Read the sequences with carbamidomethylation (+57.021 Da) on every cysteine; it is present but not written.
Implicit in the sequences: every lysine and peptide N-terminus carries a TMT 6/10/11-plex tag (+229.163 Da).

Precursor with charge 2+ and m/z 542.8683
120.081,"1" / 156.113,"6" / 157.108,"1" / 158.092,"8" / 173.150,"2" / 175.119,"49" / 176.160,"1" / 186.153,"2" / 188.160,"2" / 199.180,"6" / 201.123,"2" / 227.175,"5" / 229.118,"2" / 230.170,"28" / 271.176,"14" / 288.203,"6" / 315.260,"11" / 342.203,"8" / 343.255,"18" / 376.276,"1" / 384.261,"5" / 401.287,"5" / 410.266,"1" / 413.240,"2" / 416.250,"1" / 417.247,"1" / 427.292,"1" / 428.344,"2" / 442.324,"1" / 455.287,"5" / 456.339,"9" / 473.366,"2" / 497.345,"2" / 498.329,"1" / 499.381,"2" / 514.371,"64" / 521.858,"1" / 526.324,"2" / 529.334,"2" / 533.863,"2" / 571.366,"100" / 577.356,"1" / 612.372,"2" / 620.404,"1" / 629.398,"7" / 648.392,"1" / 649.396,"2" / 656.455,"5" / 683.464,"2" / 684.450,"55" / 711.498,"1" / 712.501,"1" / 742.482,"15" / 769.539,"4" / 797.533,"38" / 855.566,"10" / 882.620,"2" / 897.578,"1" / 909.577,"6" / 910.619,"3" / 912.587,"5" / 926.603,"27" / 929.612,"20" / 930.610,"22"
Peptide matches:
- LIDILLR (0.50)
- LLDILLR (0.35)
I/L variants: identical fragment masses.
Observed mass: 1083.722 Da
Ions assigned (top candidate): 157.108 y(1)-H2O+; 158.092 y(1)-NH3+; 175.119 y(1)+; 199.180 int IL-CO; 201.123 int ID-CO; 227.175 int IL; 229.118 int ID; 230.170 whole tag; 271.176 y(2)-NH3+; 288.203 y(2)+; 315.260 a(1)+; 342.203 int IDI; 343.255 b(1)+; 384.261 y(3)-NH3+; 401.287 y(3)+; 428.344 a(2)+; 455.287 int IDIL; 456.339 b(2)+; 497.345 y(4)-NH3+; 514.371 y(4)+; 533.863 precursor-H2O++; 571.366 b(3)+; 612.372 y(5)-NH3+; 629.398 y(5)+; 656.455 a(4)+; 684.450 b(4)+; 742.482 y(6)+; 769.539 a(5)+; 797.533 b(5)+; 882.620 a(6)+; 910.619 b(6)+

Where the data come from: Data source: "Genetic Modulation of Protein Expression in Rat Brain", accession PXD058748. Biological source: Rattus norvegicus. Sample conditions: material: whole brain. The protein sample was treated with trypsin for digestion. Acquisition details: instrument Orbitrap Fusion, fragmentation HCD.